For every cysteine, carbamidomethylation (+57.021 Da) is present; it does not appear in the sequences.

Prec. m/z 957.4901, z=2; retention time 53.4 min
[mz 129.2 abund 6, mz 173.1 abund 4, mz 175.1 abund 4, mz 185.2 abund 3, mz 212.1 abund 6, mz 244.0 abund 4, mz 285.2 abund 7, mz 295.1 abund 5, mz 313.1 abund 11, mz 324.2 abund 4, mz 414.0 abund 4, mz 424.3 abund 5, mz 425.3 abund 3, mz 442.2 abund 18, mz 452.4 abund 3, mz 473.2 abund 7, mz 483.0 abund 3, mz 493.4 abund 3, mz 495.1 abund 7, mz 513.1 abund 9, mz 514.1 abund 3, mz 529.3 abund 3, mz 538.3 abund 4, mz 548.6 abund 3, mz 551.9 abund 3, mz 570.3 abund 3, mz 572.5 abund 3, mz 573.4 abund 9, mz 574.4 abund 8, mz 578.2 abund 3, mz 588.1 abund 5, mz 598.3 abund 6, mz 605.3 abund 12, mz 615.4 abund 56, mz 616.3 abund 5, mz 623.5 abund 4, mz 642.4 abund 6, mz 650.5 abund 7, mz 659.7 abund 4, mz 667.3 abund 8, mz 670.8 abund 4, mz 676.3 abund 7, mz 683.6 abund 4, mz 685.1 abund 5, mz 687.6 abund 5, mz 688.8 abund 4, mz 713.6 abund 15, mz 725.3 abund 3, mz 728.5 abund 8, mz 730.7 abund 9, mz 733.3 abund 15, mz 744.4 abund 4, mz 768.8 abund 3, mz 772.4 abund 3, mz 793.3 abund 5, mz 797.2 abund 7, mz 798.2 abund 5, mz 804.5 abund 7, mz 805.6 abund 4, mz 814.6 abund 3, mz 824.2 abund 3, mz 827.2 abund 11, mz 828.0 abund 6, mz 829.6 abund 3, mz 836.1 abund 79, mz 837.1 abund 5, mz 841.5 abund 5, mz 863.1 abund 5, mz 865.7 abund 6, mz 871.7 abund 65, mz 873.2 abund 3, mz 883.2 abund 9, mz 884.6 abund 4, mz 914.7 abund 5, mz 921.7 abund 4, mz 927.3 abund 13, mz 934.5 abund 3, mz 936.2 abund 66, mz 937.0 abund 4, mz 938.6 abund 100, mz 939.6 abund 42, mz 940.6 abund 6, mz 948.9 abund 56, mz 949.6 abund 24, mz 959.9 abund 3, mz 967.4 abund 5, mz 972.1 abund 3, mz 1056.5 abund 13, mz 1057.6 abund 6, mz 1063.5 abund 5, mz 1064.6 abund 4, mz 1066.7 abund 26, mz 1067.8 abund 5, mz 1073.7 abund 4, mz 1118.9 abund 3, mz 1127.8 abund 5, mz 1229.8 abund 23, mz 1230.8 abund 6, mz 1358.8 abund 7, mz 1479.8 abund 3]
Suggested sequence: (carb)-EAPNTEYKPLLPNQTR
How sure: 0.90
Modifications: carbamylation on the N-terminus; Error: +0.7 ppm; Matched intensity: 53%; Precursor neutral mass: 1912.966 Da
Ions assigned: 173.1 -> b1, 175.1 -> y1, 313.1 -> a3, 538.3 -> b5-H2O, 615.4 -> y5, 616.3 -> y5 isotope, 667.3 -> b6-H2O, 728.5 -> y6, 730.7 -> y12 2+, 827.2 -> y14-H2O 2+, 836.1 -> y14 2+, 841.5 -> y7, 871.7 -> y15 2+, 938.6 -> y8, 939.6 -> y8 isotope, 948.9 -> precursor-H2O 2+, 1056.5 -> b9-NH3, 1057.6 -> b9-NH3 isotope, 1066.7 -> y9, 1067.8 -> y9 isotope, 1229.8 -> y10, 1230.8 -> y10 isotope, 1358.8 -> y11

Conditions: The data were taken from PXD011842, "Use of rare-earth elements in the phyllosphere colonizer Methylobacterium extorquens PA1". The sample under study is from Methylorubrum extorquens PA1. Experimental condition: strain: PA1; material: bacterial cells. For digestion, trypsin was used. Acquired on Orbitrap Fusion with HCD. Expect fragment mass errors of up to 0.5 m/z.